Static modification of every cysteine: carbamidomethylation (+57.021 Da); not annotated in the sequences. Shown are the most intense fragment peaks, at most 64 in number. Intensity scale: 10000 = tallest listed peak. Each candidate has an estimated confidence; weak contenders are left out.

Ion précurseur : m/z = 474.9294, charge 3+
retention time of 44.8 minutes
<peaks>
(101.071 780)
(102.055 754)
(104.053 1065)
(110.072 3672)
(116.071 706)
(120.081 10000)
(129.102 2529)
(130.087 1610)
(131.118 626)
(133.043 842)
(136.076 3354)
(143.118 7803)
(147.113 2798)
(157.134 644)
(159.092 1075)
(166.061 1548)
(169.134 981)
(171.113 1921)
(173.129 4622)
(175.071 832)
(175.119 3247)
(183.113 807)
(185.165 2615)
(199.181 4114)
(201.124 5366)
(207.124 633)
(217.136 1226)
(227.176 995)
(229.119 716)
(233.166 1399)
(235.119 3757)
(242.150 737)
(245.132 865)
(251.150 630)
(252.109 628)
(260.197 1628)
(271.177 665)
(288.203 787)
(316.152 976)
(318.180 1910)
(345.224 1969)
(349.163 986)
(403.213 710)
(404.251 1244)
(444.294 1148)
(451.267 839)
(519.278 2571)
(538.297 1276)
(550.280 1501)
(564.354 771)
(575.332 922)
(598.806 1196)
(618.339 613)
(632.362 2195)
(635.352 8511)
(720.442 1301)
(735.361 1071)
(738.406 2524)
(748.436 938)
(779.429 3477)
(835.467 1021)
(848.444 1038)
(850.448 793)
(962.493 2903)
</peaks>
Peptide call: LLPHNLCMVGIR
ID confidence: confident, 99%
Molecular formula: C62H107N19O15S2
Theoretical neutral mass: 1421.7635 Da
Precursor mass error: +2.0 ppm
Matched intensity: 23%
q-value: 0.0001
Assignments: a2+ = 199.181; immonium H = 110.072; y1+ = 175.119; y8+ = 962.493; y3+ = 345.224; y9++ = 550.280; y10++ = 598.806; y4+ = 444.294; y6+ = 735.361; immonium M = 104.053; b7+ = 848.444; b2+ = 227.176; int(PHN) = 349.163; b5+ = 575.332; immonium C(cam) = 133.043; y2+ = 288.203; y2-NH3+ = 271.177
Probably mixed in: SLIPSYIR/2 at m/z 474.78, with b2+ = 201.124; y3+ = 451.267; y4+ = 538.297; y5+ = 635.352; y6+ = 748.436

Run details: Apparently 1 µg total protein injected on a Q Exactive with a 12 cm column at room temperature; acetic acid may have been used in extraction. Protein cleavage by trypsin. These are HCD spectra.